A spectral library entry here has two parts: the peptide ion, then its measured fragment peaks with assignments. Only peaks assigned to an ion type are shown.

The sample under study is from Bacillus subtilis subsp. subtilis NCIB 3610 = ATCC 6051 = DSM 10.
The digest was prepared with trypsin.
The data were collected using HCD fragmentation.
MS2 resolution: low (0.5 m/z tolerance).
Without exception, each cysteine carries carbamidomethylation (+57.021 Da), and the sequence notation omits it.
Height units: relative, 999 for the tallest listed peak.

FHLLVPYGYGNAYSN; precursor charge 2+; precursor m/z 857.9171
220.18 643 y2
257.12 135 a2
268.10 171 b2-NH3
285.11 861 b2
383.11 133 y3
398.15 999 b3
511.22 657 b4
582.27 272 a5
610.31 843 b5
1105.36 113 y10
Confidence: 99%